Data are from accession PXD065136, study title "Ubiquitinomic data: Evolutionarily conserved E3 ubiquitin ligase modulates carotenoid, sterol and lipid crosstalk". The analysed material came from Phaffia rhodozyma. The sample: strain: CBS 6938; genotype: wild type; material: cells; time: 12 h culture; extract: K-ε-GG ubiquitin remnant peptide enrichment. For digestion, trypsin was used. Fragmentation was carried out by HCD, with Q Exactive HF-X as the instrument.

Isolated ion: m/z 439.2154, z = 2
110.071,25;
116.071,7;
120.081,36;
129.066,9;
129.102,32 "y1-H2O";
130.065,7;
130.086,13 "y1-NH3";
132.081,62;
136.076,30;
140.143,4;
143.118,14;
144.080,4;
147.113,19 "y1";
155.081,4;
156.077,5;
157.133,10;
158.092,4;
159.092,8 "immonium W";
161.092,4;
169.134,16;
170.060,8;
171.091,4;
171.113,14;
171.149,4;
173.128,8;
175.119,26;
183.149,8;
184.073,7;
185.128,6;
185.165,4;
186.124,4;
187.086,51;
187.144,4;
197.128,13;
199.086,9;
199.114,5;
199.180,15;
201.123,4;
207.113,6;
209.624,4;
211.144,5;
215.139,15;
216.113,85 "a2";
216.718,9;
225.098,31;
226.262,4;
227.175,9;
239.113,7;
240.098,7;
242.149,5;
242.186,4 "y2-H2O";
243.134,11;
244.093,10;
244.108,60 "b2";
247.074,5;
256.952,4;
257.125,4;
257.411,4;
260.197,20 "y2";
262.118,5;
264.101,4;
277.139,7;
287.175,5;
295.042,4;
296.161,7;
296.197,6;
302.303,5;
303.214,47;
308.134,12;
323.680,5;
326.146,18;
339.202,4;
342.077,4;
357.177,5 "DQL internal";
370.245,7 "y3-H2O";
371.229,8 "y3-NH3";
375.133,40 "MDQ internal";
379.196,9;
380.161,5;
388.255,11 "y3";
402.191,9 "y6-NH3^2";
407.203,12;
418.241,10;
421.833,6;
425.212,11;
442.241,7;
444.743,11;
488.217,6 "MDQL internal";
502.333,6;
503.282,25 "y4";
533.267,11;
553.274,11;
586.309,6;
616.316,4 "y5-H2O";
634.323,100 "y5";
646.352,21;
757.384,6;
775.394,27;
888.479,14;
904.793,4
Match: GWMDQLK
Match confidence: 98%
Chemical formula: C39H60N10O11S; Monoisotopic mass: 876.4164 Da; Precursor error: -0.1 ppm; Bond coverage: 5 of 6; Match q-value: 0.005; Organism: Phaffia rhodozyma; Neutral mass: 876.416 Da; Order not fixed by the main ion series: G1-W2
Likely interfering peptide: SHTVQQALLELDDKR/4 at m/z 438.99, with y1 = 175.119; b2 = 225.098; y2 = 303.214; b3 = 326.146; y3 = 418.241; b4 = 425.212; y4 = 533.267; b5 = 553.274; y5 = 646.352; y6 = 775.394; y7 = 888.479